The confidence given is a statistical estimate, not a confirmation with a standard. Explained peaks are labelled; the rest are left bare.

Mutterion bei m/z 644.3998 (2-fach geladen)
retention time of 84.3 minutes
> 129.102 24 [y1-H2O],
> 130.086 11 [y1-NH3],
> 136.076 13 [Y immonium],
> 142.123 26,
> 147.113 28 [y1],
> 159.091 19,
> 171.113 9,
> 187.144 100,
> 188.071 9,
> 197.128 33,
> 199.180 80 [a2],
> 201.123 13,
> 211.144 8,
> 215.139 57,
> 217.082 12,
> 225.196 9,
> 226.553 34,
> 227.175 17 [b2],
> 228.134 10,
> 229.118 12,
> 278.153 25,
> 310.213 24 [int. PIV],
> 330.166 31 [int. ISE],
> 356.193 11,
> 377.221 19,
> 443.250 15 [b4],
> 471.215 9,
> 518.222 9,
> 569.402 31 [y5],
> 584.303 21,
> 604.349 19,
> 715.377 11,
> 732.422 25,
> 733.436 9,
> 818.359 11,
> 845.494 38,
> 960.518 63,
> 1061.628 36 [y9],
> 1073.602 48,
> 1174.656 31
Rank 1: LISELYPIVIK (prob. 90%)
Molecular formula: C63H106N12O16; Precursor error: +0.1 ppm; Intensity explained: 31%; Cleavages seen: 4 of 10; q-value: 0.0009
Another precursor seems to contribute: ITLDLQNIVMK/2 at m/z 644.37, with b2 = 215.139 | y2 = 278.153 | y3 = 377.221 | y5 = 604.349 | y7 = 845.494 | y8 = 960.518 | y9 = 1073.602 | y10 = 1174.656

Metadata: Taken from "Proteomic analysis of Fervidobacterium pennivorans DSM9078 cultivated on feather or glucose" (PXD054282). The sample is from Fervidobacterium pennivorans DSM 9078. Sample details: strain: DSM 9078; genome: CP003260. The digestion used trypsin. Instrument = Orbitrap Exploris 480.